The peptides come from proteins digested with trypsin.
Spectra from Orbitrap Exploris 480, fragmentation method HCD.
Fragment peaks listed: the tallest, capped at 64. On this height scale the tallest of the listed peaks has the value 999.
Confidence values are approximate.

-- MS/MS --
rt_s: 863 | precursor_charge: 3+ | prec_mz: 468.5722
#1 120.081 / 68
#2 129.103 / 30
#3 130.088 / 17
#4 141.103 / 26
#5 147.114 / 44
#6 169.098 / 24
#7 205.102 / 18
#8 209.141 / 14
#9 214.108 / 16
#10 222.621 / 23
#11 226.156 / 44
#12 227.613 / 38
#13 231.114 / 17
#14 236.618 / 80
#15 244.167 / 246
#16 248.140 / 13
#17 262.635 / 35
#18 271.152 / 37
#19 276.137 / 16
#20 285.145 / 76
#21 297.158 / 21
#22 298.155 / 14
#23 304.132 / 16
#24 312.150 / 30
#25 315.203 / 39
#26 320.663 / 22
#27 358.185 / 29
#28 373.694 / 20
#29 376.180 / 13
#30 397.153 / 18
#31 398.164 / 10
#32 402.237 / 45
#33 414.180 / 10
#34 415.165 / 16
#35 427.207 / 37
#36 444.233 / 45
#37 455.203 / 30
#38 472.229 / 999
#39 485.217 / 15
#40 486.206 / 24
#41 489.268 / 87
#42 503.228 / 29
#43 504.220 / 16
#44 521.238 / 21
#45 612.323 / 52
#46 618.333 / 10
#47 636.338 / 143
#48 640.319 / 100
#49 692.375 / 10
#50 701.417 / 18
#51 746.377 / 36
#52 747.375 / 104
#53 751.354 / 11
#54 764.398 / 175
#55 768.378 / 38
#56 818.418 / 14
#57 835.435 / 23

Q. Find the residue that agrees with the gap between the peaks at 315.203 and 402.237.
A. The distance between the peaks is 87.034, which fits the residue mass of serine (S), 87.032.

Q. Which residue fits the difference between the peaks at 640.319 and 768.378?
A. The gap is 128.059, which matches glutamine (Q), residue mass 128.059.

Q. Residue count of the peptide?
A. Its length is 13 residues.

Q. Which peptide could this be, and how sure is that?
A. RNSNPAQFSSAPK (confidence 0.99)

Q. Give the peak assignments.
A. y1 147.11; y2 244.17; y3 315.20; y4 402.24; y5 489.27; y6 636.34; y7 764.40; y8 835.44; b2 271.15; b3 358.19; b4 472.23; b4²⁺ 236.62; b5²⁺ 285.15; b6 640.32; b6²⁺ 320.66; b7 768.38; y1-H2O 129.10; y1-NH3 130.09; y2-H2O 226.16; y6-H2O 618.33; y7-NH3 747.38; y7-H2O²⁺ 373.69; b4-NH3 455.20; b4-H2O²⁺ 227.61; b5-H2O²⁺ 276.14; b6-NH3²⁺ 312.15; b7-NH3 751.35; b7-NH3²⁺ 376.18; a4 444.23; a6 612.32; int. PA-CO 141.10; int. PA 169.10; int. PAQ 297.16; imm F 120.08

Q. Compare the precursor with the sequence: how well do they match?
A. By calculation the m/z is 468.5724, which means an error of -0.4 ppm.

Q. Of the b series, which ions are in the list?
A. b2, b3, b4, b5, b6 and b7.

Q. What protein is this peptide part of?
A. Two-component response regulator-like APRR1 (APRR1, Q9LKL2), residues 246 to 258; it is shared, with other genes numbering 1.